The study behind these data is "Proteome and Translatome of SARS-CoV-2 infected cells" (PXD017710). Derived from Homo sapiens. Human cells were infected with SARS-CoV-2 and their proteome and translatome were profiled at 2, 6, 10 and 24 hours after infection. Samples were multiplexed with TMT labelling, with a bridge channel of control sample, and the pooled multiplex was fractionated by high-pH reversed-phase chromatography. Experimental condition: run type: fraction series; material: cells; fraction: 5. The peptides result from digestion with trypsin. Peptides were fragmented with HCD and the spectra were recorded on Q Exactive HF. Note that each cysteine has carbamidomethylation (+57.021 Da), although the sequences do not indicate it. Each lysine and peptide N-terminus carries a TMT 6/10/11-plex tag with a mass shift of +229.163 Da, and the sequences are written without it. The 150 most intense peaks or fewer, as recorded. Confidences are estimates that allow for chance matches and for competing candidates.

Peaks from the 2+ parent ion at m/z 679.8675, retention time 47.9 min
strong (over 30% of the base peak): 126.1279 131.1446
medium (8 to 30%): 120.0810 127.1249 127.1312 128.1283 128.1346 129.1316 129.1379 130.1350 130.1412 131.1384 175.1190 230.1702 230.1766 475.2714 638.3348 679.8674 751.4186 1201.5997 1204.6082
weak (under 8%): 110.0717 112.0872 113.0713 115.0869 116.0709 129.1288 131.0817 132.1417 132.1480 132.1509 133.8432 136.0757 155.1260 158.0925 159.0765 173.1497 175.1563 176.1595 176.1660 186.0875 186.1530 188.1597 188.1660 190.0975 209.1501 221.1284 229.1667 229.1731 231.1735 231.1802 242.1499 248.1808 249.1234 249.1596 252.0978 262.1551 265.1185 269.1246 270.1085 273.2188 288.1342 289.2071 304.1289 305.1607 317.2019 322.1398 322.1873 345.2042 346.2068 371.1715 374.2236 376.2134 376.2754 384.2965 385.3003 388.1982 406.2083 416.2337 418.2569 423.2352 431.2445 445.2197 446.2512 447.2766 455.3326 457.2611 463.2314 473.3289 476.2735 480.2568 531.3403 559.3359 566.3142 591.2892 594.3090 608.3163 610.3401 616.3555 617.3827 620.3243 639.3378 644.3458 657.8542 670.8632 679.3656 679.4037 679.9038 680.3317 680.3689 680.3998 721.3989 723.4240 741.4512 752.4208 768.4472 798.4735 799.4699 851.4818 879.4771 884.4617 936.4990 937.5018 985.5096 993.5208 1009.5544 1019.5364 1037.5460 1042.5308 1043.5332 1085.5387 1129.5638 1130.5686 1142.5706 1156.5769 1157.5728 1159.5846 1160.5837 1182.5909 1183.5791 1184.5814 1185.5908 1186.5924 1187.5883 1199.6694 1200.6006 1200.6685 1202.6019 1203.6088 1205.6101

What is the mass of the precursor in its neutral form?
1357.720 Da, calculated as (m/z − 1.00728) × 2.

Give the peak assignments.
- 175.1190: y(1)
- 322.1873: y(2)
- 423.2352: y(3)
- 480.2568: y(4)
- 608.3163: y(5)
- 721.3989: y(6)
- 884.4617: y(7)
- 985.5096: y(8)
- 1042.5308: y(9)
- 317.2019: b(1)
- 374.2236: b(2)
- 475.2714: b(3)
- 638.3348: b(4)
- 751.4186: b(5)
- 879.4771: b(6)
- 936.4990: b(7)
- 1037.5460: b(8)
- 158.0925: y(1)-NH3
- 305.1607: y(2)-NH3
- 406.2083: y(3)-NH3
- 463.2314: y(4)-NH3
- 591.2892: y(5)-NH3
- 457.2611: b(3)-H2O
- 620.3243: b(4)-H2O
- 1019.5364: b(8)-H2O
- 289.2071: a(1)
- 447.2766: a(3)
- 610.3401: a(4)
- 723.4240: a(5)
- 851.4818: a(6)
- 1009.5544: a(8)
- 670.8632: precursor-H2O 2+
- 679.8674: precursor 2+
- 131.0817: internal-GT-CO
- 159.0765: internal-GT
- 186.0875: internal-QG
- 221.1284: internal-TF-CO
- 242.1499: internal-LQ
- 249.1234: internal-TF
- 265.1185: internal-TY
- 304.1289: internal-GTY-H2O
- 322.1398: internal-GTY
- 112.0872: imm(R-NH3)
- 120.0810: imm(F)
- 136.0757: imm(Y)
- 230.1702: intact tag
- 126.1279: tag reporter
- 127.1249: tag reporter
- 127.1312: tag reporter
- 128.1283: tag reporter
- 128.1346: tag reporter
- 129.1288: tag reporter
- 129.1316: tag reporter
- 129.1379: tag reporter
- 130.1350: tag reporter
- 130.1412: tag reporter
- 131.1384: tag reporter
- 131.1446: tag reporter
- 132.1417: tag reporter isotope
- 132.1480: tag reporter isotope
- 231.1735: intact tag isotope
- 476.2735: b(3) isotope
- 639.3378: b(4) isotope
- 680.3689: precursor 2+ isotope
- 752.4208: b(5) isotope
- 937.5018: b(7) isotope
- 1043.5332: y(9) isotope

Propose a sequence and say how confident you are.
SGTYLQGTFR
Confidence: almost certain

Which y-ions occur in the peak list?
y1, y2, y3, y4, y5, y6, y7, y8 and y9.

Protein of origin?
Exosome complex exonuclease RRP44 (DIS3, Q9Y2L1), residues 243 to 252.

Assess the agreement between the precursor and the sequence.
Expected m/z 679.8669; deviation +0.8 ppm.